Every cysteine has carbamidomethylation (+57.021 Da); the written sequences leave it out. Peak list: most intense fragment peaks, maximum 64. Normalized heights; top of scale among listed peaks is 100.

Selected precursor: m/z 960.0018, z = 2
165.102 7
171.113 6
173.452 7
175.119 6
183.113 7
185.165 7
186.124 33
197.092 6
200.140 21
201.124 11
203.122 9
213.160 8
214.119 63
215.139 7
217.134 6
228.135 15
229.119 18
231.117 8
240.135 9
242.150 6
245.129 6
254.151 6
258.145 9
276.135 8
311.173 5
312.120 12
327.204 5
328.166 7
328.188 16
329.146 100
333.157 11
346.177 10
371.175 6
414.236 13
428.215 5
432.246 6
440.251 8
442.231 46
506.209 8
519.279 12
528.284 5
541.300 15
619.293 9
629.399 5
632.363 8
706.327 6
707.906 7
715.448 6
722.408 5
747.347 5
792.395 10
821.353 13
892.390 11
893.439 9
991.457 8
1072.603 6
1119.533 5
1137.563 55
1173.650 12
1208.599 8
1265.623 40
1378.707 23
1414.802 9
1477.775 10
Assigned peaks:
432.246	y4
519.279	y5 +S
632.363	y6 +L
792.395	y7 +C
893.439	y8 +T
1137.563	y10 +PF
1208.599	y11 +A
1265.623	y12 +G
1378.707	y13 +I
1477.775	y14 +V
214.119	b2 +NV
329.146	b3 +D
442.231	b4 +I
541.300	b5 +V
414.236	y4-18
197.092	b2-17
312.120	b3-17
186.124	a2
171.113	int(IG)
183.113	int(LS-18)
185.165	int(IV-28)
201.124	int(LS)
213.160	int(IV)
217.134	int(PF-28)
229.119	int(DI)
242.150	int(IGA)
245.129	int(PF)
328.166	int(PFT-18)
328.188	int(VDI)
346.177	int(PFT)
506.209	int(PFTC)
619.293	int(PFTCL)
706.327	int(PFTCLS)
Proposed sequence: NVDIVIGAPFTCLSDAVK (confidence 99%)
Modified residues: only the fixed ones
Formula: C85H139N21O27S
Theoretical neutral mass: 1917.9870 Da
Backbone bonds with an ion: 12 of 17
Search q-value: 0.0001
Protein match: Triosephosphate isomerase (tpiA, Q8RDX7)
Position in protein: 35-52
Precursor neutral mass: 1917.989 Da

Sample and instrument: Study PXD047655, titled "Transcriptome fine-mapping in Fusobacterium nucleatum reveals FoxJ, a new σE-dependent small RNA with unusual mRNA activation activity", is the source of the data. The sample is from Fusobacterium nucleatum subsp. nucleatum ATCC 23726. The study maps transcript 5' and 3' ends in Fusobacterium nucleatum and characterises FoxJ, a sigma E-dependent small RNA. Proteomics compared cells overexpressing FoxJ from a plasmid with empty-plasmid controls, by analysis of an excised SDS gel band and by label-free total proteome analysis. The sample: strain: ATCC 23726; material: cells; genome: NZ_CP028109.1. Proteins were subjected to digestion with trypsin. Acquired on Orbitrap Fusion with HCD.